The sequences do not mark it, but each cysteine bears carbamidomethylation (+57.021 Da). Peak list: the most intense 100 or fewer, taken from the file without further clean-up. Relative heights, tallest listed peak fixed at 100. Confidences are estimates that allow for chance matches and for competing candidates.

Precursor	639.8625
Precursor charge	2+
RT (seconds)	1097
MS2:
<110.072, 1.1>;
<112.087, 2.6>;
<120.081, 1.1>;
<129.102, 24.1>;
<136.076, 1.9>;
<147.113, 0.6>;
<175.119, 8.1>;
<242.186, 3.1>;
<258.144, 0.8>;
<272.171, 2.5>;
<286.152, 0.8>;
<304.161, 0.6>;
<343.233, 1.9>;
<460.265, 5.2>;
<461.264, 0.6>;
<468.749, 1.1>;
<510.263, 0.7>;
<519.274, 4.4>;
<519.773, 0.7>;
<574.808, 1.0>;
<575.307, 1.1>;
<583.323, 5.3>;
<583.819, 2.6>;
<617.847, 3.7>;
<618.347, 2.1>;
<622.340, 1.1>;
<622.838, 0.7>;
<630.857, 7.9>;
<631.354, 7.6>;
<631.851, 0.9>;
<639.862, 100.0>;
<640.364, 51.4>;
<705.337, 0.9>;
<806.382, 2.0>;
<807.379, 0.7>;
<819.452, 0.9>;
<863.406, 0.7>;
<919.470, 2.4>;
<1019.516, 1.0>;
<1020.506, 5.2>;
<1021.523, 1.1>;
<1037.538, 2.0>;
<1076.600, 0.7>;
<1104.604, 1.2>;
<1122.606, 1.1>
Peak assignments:
m/z 175.119: y1
m/z 304.161: y2
m/z 460.265: y3
m/z 468.749: y7^2
m/z 1037.538: y8
m/z 519.274: y8^2
m/z 583.323: y9^2
m/z 242.186: b2
m/z 343.233: b3
m/z 819.452: b7
m/z 1104.604: b9
m/z 286.152: y2-H2O
m/z 705.337: y5-NH3
m/z 806.382: y6-NH3
m/z 919.470: y7-NH3
m/z 1019.516: y8-H2O
m/z 1020.506: y8-NH3
m/z 510.263: y8-H2O^2
m/z 574.808: y9-NH3^2
m/z 630.857: precursor-H2O^2
m/z 639.862: precursor^2
m/z 112.087: R-NH3 immonium
m/z 120.081: F immonium
m/z 461.264: y3 iso1
m/z 519.773: y8^2 iso1
m/z 575.307: y9-NH3^2 iso1
m/z 583.819: y9^2 iso1
m/z 631.354: precursor-H2O^2 iso1
m/z 631.851: precursor-H2O^2 iso2
m/z 640.364: precursor^2 iso1
m/z 807.379: y6-NH3 iso1
Sequences that fit: {"IKTLTFDRER": "confident"}
Molecular formula: C56H95N17O17; Theoretical neutral mass: 1277.7092 Da; Cleavages seen: 6 of 9; Precursor neutral mass: 1277.710 Da

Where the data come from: Organism: Caulobacter vibrioides. Experimental condition: strain: NA1000 derivative; material: cells; extract: anti-FLAG co-immunoprecipitation after formaldehyde crosslinking. Digest: trypsin. Which instrument and fragmentation? Q Exactive Plus and HCD.